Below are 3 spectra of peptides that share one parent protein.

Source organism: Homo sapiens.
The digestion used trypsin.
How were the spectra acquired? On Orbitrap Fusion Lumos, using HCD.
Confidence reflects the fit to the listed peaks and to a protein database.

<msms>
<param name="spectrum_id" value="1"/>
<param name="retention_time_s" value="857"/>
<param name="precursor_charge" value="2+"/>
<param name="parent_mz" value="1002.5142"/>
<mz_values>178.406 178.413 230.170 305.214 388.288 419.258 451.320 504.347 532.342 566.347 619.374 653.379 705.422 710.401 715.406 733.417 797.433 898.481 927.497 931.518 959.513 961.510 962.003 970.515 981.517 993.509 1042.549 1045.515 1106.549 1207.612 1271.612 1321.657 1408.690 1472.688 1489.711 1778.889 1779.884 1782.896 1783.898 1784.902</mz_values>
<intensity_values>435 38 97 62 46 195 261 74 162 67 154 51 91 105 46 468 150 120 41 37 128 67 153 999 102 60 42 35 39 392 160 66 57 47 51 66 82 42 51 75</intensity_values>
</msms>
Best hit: [TMTpro]-NLSNPEM[Oxidation]TSGSDK[TMTpro] [almost certain]
Peak labels: [(305.214, "whole tag"), (419.258, "b1"), (451.320, "y1"), (504.347, "a2"), (532.342, "b2"), (566.347, "y2"), (619.374, "b3"), (653.379, "y3"), (705.422, "a4"), (710.401, "y4"), (715.406, "b4-H2O"), (733.417, "b4"), (797.433, "y5"), (898.481, "y6"), (931.518, "a6"), (959.513, "b6"), (970.515, "prec-CH4SO(2+)"), (981.517, "y7-CH4SO"), (993.509, "prec-H2O(2+)"), (1042.549, "b7-CH4SO"), (1045.515, "y7"), (1106.549, "b7"), (1207.612, "y9-CH4SO"), (1271.612, "y9"), (1321.657, "y10-CH4SO"), (1408.690, "y11-CH4SO"), (1472.688, "y11"), (1489.711, "b12-CH4SO")]

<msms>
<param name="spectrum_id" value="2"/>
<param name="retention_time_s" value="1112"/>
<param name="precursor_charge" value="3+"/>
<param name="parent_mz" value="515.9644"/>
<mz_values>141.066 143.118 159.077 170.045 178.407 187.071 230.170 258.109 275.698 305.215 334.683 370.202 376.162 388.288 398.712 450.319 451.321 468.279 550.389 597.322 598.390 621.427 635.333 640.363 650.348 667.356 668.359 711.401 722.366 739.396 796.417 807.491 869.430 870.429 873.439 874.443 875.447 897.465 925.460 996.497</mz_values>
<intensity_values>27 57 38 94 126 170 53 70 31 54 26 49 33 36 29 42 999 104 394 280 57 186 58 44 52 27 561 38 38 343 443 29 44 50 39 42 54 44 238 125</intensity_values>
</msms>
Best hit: [TMTpro]-YEAAGEAVK[TMTpro] [almost certain]
Peak labels: [(159.077, "int GE-CO"), (187.071, "int GE"), (258.109, "int AGE"), (275.698, "y2(2+)"), (305.215, "whole tag"), (451.321, "y1"), (468.279, "b1"), (550.389, "y2"), (597.322, "b2"), (621.427, "y3"), (640.363, "a3"), (650.348, "b3-H2O"), (668.359, "b3"), (711.401, "a4"), (739.396, "b4"), (796.417, "b5"), (807.491, "y5"), (897.465, "a6"), (925.460, "b6"), (996.497, "b7")]

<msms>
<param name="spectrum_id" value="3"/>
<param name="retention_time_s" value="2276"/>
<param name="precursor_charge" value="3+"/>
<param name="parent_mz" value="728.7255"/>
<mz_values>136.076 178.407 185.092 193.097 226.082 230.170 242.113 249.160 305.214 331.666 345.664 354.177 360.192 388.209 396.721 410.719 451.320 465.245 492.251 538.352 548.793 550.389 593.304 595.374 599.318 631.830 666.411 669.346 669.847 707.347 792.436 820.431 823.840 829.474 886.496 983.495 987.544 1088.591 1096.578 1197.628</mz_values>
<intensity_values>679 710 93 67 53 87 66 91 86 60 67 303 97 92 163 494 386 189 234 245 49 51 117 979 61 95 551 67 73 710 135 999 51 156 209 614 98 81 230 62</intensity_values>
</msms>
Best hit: [TMTpro]-C[Carbamidomethyl]QNIYLTTGYAGSK[TMTpro] [almost certain]
Peak labels: [(136.076, "imm Y"), (305.214, "whole tag"), (451.320, "y1"), (465.245, "b1"), (538.352, "y2"), (593.304, "b2"), (595.374, "y3"), (666.411, "y4"), (707.347, "b3"), (792.436, "a4"), (820.431, "b4"), (829.474, "y5"), (886.496, "y6"), (983.495, "b5"), (987.544, "y7"), (1088.591, "y8"), (1096.578, "b6"), (1197.628, "b7")]

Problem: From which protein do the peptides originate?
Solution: NF-kappa-B-repressing factor (NKRF, O15226).

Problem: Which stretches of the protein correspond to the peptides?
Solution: NLSNPEMTSGSDK (184-196), CQNIYLTTGYAGSK (246-259), YEAAGEAVK (501-509).

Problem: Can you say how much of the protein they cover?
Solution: The sequence coverage is 36 of 690 residues, equal to 5%.